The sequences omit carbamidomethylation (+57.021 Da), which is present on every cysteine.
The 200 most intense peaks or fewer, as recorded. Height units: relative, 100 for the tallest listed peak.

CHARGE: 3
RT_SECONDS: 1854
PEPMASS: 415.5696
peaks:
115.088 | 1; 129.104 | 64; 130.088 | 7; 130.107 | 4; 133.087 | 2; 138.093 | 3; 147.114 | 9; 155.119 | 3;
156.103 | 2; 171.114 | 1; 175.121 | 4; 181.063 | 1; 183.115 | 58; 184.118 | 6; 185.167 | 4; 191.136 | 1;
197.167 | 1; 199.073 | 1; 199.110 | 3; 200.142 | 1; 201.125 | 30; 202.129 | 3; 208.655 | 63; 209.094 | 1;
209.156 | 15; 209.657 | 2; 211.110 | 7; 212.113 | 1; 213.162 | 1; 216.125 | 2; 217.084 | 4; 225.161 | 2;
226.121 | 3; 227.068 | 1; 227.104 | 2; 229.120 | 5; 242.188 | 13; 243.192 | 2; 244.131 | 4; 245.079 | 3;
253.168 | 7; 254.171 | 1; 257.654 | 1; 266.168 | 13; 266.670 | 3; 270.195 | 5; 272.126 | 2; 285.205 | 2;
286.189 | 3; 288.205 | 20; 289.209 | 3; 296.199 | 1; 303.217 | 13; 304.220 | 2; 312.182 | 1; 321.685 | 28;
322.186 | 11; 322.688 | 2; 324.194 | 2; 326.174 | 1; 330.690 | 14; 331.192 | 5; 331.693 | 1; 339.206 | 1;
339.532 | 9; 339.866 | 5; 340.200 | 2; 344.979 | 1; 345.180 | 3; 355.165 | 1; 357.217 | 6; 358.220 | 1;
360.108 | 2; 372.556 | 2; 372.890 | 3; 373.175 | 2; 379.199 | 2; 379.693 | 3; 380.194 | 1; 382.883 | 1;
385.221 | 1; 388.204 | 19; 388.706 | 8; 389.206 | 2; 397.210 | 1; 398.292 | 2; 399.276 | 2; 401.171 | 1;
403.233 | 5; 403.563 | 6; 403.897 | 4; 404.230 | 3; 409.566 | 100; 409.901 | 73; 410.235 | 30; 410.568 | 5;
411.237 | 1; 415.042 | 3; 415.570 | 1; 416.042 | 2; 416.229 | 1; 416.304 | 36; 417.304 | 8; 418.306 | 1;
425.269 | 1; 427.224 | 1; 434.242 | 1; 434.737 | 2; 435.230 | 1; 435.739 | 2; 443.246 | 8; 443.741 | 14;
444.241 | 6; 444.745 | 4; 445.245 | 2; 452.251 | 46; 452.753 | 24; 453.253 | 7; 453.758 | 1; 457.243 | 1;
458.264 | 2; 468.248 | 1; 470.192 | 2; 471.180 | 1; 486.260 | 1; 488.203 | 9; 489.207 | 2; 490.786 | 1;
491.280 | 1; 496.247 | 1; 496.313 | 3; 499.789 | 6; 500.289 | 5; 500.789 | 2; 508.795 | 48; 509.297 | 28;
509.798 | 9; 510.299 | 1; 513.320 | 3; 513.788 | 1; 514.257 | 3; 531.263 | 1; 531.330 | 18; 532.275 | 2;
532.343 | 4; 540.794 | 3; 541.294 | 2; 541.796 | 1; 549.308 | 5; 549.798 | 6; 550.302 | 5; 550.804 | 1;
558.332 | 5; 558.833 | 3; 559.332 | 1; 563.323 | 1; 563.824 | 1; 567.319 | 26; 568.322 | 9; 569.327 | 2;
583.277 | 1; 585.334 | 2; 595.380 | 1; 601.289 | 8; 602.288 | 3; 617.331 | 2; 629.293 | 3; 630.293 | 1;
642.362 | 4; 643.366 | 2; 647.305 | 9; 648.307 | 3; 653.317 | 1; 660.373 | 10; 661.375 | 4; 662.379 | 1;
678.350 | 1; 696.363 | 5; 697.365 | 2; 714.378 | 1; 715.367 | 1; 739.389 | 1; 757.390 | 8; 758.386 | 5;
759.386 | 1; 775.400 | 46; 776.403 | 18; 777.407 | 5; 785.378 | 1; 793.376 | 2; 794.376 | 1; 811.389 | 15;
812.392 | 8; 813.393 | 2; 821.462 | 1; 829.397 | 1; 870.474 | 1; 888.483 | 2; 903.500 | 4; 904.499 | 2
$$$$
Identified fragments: parent-H2O+++ (409.566), parent-H2O+++ 13C (409.901), y1-H2O+ (129.104), y3++ (208.655), y8++ (508.795), y7++ (452.251), y6+ (775.400), a2+ (201.125), parent-H2O+++ 13C2 (410.235), y8++ 13C (509.297), y5-H2O++ (321.685), b5-H2O+ (567.319), y7++ 13C (452.753), y6++ (388.204), y6+ 13C (776.403), y4+ (531.330), b7-H2O+ (811.389), y3++ 13C (209.156), y7-NH3++ (443.741), y5++ (330.690), y4++ (266.168), y2+ (303.217), LK internal (242.188), y5-H2O++ 13C (322.186), y5+ (660.373), KDED internal (488.203), y8++ 13C2 (509.798), y8+++ (339.532), y1+ (147.114), b5-H2O+ 13C (568.322), y6++ 13C (388.706), y6-H2O+ (757.390), y7-H2O++ (443.246), b7-H2O+ 13C (812.392), y7++ 13C2 (453.253), y1-NH3+ (130.088), b2-H2O+ (211.110), b9++ (549.798), y7-NH3++ 13C (444.241), y8-H2O++ (499.789), LKD internal (357.217), y5++ 13C (331.192), b9++ 13C (550.302), y8-H2O++ 13C (500.289), b2+ (229.120), y8+++ 13C (339.866), LR internal (270.195), y6+ 13C2 (777.407), parent-H2O+++ 13C3 (410.568), b6-H2O+ (696.363), y9++ (558.332), y7-NH3++ 13C2 (444.745), KD internal (244.131), y5-H2O+ (642.362), y1-H2O+ 13C (130.107), VL-CO internal (185.167), DE-CO internal (217.084), y7+ (903.500), y5+ 13C (661.375), a2+ 13C (202.129), y6-NH3++ (379.693), b9-H2O++ (540.794), y2-NH3+ (286.189), y9++ 13C (558.833), DE internal (245.079), y4++ 13C (266.670), y4-H2O+ (513.320), y9+++ 13C (372.890), b3-H2O+ (324.194), y9+++ (372.556), KDED internal 13C (489.207), KDE internal (373.175), y3-NH3+ (399.276), b9-H2O++ 13C (541.294), y8+++ 13C2 (340.200), b7-H2O+ 13C2 (813.393), b6-H2O+ 13C (697.365), y2-H2O+ (285.205), y5-H2O+ 13C (643.366), y5-H2O++ 13C2 (322.688), DED internal (360.108), y2+ 13C (304.220), LK internal 13C (243.192), y8-H2O++ 13C2 (500.789), y6-H2O++ (379.199), b5-H2O+ 13C2 (569.327), y7-NH3++ 13C3 (445.245), y6++ 13C2 (389.206), y7+ 13C (904.499), y3-H2O+ (398.292), b5+ (585.334), y3++ 13C2 (209.657), LKDE internal (486.260), b7+ (829.397), DLR internal (385.221), VL internal (213.162), b9-H2O++ 13C2 (541.796), b9++ 13C2 (550.804), y4-NH3++ (257.654), KDE-H2O internal (355.165), y5++ 13C2 (331.693), DE-H2O internal (227.068), y9++ 13C2 (559.332), y6-NH3++ 13C (380.194), parent+++ (415.570), y5+ 13C2 (662.379), y3-NH3++ (200.142), y8++ 13C3 (510.299), b2-H2O+ 13C (212.113), LKD internal 13C (358.220), b6+ (714.378), y7++ 13C3 (453.758)
Top hit: EVLKDEDLRK
Match confidence: 0.99
Modified residues: none; Bonds covered: 9 of 9; Protein: DnaJ homolog subfamily C member 10 (DNAJC10, Q8IXB1); Neutral mass: 1243.687 Da

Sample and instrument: The sample was sourced from Homo sapiens. The peptide ions were fragmented by HCD.